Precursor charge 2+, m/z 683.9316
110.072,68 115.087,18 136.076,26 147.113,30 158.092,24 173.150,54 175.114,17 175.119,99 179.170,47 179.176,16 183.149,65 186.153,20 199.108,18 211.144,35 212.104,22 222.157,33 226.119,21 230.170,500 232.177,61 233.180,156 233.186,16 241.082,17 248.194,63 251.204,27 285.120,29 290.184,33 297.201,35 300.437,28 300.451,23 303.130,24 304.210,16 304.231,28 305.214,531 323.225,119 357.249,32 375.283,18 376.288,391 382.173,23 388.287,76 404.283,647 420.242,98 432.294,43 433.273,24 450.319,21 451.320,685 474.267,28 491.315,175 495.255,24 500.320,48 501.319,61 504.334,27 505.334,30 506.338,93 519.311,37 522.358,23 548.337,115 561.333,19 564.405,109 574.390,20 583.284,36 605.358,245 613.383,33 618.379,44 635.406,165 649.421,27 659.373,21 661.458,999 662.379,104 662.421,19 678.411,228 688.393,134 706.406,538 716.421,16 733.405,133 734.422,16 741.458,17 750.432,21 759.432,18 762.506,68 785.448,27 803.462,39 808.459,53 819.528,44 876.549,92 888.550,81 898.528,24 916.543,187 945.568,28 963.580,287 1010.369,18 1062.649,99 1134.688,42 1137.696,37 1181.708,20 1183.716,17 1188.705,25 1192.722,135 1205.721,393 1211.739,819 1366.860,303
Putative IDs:
  (tmtpro)-VSGGTPIK(tmtpro) (confidence 99%)
Mods: a TMTpro tag on the N-terminus and a TMTpro tag on K8; Chemical formula: C49[13C]14H109N11[15N]4O17; Monoisotopic mass: 1365.8477 Da; Mass error: +0.7 ppm; Bonds covered: 7 of 7; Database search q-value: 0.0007; Protein's organism: Homo sapiens; Observed mass: 1365.849 Da; Residues whose order the peaks leave open: none
Assigned peaks: {"y3": 661.458, "y1": 451.320, "b1": 404.283, "b5": 706.406, "cleaved tag": 305.214, "a1": 376.288, "parent": 1366.860, "y7": 963.580, "b4": 605.358, "a5": 678.411, "b7": 916.543, "b2": 491.315, "b5-H2O": 688.393, "b3": 548.337, "y2": 564.405, "y6": 876.549, "a7": 888.550, "y4": 762.506, "internal PI-CO": 183.149, "y5": 819.528, "b6": 803.462, "internal PI": 211.144, "y7-H2O": 945.568, "b6-H2O": 785.448, "internal SGGT": 303.130, "b7-H2O": 898.528, "internal TP": 199.108}

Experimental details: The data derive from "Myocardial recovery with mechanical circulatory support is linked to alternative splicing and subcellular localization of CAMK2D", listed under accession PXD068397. The material is from Homo sapiens. Protein cleavage by trypsin. MS/MS acquired on Q Exactive HF-X. Multiply charged fragments may be listed at their singly charged m/z, since the data were charge-deconvoluted.